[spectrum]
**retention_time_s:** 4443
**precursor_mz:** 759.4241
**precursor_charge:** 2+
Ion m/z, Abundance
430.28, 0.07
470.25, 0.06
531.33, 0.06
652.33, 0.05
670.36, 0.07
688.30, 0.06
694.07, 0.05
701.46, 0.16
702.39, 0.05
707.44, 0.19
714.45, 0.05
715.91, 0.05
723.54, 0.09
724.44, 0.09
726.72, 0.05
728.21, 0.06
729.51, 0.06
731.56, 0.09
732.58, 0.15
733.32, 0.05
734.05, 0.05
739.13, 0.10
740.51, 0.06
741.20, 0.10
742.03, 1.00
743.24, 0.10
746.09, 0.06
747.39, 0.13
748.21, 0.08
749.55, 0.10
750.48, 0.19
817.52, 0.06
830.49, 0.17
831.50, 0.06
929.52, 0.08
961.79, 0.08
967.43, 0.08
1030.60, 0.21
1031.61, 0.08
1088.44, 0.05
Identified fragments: {"430.28": "y4", "470.25": "b5-H2O", "531.33": "y5", "670.36": "b7-H2O", "688.30": "b7", "701.46": "y7", "702.39": "y7 iso1", "750.48": "precursor-H2O++", "817.52": "b8", "830.49": "y8", "831.50": "y8 iso1", "929.52": "y9", "1030.60": "y10", "1031.61": "y10 iso1", "1088.44": "b11"}
Ranked matches:
1. DTATVTVEGITAVLK, 90%
Chemical formula: C66H116N16O24
Matched intensity: 32%
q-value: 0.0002
Observed mass: 1516.834 Da
Order not fixed by the main ion series: D1-V5, G9-I10, A12-K15

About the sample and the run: The digest was prepared with trypsin. Peptide fragmentation: CID. Fragments were measured at unit resolution, so match them within 0.5 m/z.